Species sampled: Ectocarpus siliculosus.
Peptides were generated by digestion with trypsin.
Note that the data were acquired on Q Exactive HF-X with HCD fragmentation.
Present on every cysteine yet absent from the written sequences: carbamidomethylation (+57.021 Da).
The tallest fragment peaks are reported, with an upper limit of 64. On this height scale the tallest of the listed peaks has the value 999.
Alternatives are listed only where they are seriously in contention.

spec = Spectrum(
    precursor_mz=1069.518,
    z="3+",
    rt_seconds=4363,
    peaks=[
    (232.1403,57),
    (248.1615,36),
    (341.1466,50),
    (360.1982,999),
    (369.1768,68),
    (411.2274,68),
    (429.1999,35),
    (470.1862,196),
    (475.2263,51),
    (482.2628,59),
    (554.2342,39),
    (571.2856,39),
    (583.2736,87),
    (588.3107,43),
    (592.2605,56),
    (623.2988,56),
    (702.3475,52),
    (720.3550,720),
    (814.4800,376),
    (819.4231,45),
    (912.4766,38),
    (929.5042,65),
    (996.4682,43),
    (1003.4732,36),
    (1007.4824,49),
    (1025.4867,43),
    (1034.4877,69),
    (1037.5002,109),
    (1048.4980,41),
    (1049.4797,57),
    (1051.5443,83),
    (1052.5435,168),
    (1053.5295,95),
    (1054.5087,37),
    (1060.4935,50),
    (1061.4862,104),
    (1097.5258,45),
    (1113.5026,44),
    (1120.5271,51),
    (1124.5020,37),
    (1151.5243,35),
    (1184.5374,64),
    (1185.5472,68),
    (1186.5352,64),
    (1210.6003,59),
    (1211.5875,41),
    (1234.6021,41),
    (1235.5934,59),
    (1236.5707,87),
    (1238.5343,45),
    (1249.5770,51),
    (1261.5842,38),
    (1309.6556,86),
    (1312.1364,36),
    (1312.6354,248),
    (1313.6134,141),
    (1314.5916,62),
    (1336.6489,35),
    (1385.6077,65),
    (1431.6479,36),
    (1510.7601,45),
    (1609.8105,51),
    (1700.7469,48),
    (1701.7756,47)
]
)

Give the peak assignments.
248.1615: y(2) +TK | 411.2274: y(3) +Y | 623.2988: y(5) +PD | 720.3550: y(6) +P | 819.4231: y(7) +V | 1113.5026: y(9) +M(ox)M(ox) | 1184.5374: y(10) +A | 429.1999: b(4) | 592.2605: b(5) +Y | 996.4682: b(9) | 1097.5258: b(10) +T | 1210.6003: b(11) +I | 1309.6556: b(12) +V | 1510.7601: b(14) +SN | 1609.8105: b(15) +V | 702.3475: y(6)-H2O | 475.2263: y(8)-NH3²⁺ | 1120.5271: y(10)-CH4SO | 1249.5770: y(11)-CH4SO | 1185.5472: b(22)-H2O²⁺ | 1235.5934: b(23)-NH3²⁺

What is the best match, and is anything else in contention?
1. LDEAYPVHATIVSNVGNLEAM(ox)M(ox)VPPDYTK (prob. 99%)

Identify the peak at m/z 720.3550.
The peak at m/z 720.3550 is y(6): the last 6 residues (PPDYTK), charge 1+.

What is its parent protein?
peptidylprolyl isomerase (CYN, D8LET7), residues 206 to 234.